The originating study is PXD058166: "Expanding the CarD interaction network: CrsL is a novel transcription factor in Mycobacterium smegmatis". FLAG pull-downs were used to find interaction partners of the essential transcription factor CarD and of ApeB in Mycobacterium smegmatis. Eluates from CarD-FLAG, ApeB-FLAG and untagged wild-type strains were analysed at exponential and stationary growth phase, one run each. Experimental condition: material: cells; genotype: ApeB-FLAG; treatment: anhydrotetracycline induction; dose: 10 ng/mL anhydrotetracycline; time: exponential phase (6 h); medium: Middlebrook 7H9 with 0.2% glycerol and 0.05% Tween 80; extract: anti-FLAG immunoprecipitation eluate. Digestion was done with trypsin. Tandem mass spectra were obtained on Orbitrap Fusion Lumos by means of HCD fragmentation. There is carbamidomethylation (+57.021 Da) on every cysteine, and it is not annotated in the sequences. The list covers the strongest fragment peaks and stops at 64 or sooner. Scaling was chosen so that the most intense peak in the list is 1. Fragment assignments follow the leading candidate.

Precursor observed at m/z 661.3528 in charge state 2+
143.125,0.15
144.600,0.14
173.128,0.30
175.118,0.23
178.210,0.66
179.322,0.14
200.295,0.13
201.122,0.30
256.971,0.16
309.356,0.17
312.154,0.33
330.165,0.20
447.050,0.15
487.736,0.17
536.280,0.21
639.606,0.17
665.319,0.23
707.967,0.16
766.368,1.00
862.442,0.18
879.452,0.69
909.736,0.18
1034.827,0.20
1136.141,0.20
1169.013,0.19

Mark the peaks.
* 766.37 = y6
* 879.45 = y7
* 312.15 = b3-H2O
* 173.13 = a2
* 201.12 = b2
* 175.12 = y1
* 665.32 = y5
* 536.28 = y4
* 330.17 = b3

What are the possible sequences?
- VTELITEFVDR [0.99]

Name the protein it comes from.
Hydrolase, alpha/beta fold family protein, putative (MSMEG_1655, A0QSZ4), residues 260 to 270.

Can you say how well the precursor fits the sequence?
Referenced to the computed m/z of 661.3535, the error is -1.1 ppm.

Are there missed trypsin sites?
No, none.